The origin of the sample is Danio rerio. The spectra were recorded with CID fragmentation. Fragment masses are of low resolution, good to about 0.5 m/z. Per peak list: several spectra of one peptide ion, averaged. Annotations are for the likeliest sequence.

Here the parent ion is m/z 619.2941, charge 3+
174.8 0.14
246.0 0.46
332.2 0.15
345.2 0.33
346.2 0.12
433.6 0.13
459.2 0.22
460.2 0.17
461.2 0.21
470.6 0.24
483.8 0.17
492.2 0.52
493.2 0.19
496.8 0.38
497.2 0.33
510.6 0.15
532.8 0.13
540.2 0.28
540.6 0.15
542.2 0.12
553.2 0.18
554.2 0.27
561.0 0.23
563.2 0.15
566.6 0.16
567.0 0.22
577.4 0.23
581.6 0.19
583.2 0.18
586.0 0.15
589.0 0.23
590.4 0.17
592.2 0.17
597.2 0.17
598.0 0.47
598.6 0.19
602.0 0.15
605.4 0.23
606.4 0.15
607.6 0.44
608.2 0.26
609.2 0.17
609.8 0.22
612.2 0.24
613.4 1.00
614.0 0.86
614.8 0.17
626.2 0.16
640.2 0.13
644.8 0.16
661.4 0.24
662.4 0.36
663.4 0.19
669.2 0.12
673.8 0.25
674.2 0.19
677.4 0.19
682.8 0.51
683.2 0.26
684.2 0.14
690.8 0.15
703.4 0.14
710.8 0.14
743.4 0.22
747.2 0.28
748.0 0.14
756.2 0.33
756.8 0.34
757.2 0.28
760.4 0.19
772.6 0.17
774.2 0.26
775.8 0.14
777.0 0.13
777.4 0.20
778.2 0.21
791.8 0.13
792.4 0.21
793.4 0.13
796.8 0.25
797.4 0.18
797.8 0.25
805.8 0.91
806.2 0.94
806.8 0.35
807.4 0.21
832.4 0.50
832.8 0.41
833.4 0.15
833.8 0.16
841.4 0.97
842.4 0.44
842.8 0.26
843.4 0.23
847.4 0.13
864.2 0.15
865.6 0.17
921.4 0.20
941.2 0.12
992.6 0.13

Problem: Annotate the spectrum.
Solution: {"y2": 246.0, "y3": 345.2, "y4": 492.2, "y5": 605.4, "y6": 662.4, "y7": 777.4, "y10^2": 532.8, "b5": 661.4, "b6": 792.4, "b7": 921.4, "b8^2": 496.8, "b9^2": 540.2, "b10^2": 598.0, "b11^2": 626.2, "b12^2": 682.8, "b13^2": 756.8, "b14^2": 806.2, "b15^2": 841.4, "prec-H2O^3": 613.4, "y4 isotope": 493.2, "y6 isotope": 663.4, "b6 isotope": 793.4}

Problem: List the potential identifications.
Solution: RFDEIMEASDGIM(ox)VAR
Reliability: high

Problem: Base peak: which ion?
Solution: At m/z 613.4 the ion is prec-H2O^3, which denotes the whole peptide after loss of water.

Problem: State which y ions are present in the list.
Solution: y2, y3, y4, y5, y6, y7 and y10.

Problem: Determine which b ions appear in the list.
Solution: b5, b6, b7, b8, b9, b10, b11, b12, b13, b14 and b15.